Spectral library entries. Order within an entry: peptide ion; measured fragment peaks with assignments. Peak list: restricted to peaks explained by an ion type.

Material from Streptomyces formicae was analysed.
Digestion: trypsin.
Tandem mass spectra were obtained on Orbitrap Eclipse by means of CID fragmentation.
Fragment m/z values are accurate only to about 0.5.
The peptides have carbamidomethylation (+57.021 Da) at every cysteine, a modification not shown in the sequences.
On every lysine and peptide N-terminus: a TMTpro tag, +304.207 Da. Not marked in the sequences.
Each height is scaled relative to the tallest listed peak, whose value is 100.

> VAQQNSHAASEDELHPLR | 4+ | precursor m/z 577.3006
* Mz=385.26; rel=100; ann=y3
* Mz=386.24; rel=26; ann=y3 iso1
* Mz=404.27; rel=12; ann=b1
* Mz=475.25; rel=13; ann=b2
* Mz=522.28; rel=37; ann=y4
* Mz=523.27; rel=12; ann=y4 iso1
* Mz=548.22; rel=7; ann=y9^2+
* Mz=568.73; rel=53; ann=y15^3+
* Mz=570.82; rel=10; ann=b8^2+
* Mz=603.35; rel=11; ann=b3
* Mz=606.79; rel=8; ann=b9^2+
* Mz=619.30; rel=18; ann=y11^2+
* Mz=635.36; rel=8; ann=y5
* Mz=687.79; rel=13; ann=y12^2+
* Mz=714.35; rel=12; ann=b11^2+ or b4-17
* Mz=731.47; rel=23; ann=b4 or y13^2+
* Mz=772.35; rel=38; ann=b12^2+
* Mz=788.42; rel=8; ann=y14^2+
* Mz=836.36; rel=55; ann=b13^2+
* Mz=879.43; rel=7; ann=y7
* Mz=893.40; rel=42; ann=b14^2+
* Mz=932.48; rel=8; ann=b6
Match probability: 99%

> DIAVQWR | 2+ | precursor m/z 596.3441
* Mz=175.02; rel=7; ann=y1
* Mz=344.18; rel=25; ann=y2-17
* Mz=420.20; rel=92; ann=b1
* Mz=533.32; rel=15; ann=b2
* Mz=570.29; rel=8; ann=y4-18
* Mz=587.32; rel=46; ann=prec-18^2+
* Mz=604.41; rel=28; ann=b3
* Mz=703.42; rel=40; ann=b4
* Mz=772.46; rel=100; ann=y6
* Mz=773.36; rel=8; ann=y6 iso1
* Mz=831.48; rel=69; ann=b5
* Mz=1017.55; rel=26; ann=b6
Match probability: 99%

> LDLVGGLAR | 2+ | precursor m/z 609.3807
* Mz=175.14; rel=2; ann=y1
* Mz=229.19; rel=3; ann=y2-17
* Mz=390.34; rel=4; ann=a1
* Mz=416.19; rel=2; ann=y4
* Mz=418.30; rel=15; ann=b1
* Mz=456.28; rel=6; ann=y5-17
* Mz=473.23; rel=11; ann=y5
* Mz=533.30; rel=79; ann=b2
* Mz=534.16; rel=4; ann=b2 iso1
* Mz=572.35; rel=7; ann=y6
* Mz=600.43; rel=18; ann=prec-18^2+
* Mz=646.42; rel=9; ann=b3
* Mz=685.44; rel=100; ann=y7
* Mz=745.58; rel=22; ann=b4
* Mz=800.52; rel=24; ann=y8
* Mz=802.48; rel=5; ann=b5
* Mz=859.54; rel=18; ann=b6
* Mz=972.68; rel=17; ann=b7
* Mz=1043.60; rel=22; ann=b8
* Mz=1044.64; rel=4; ann=b8 iso1
Match probability: 99%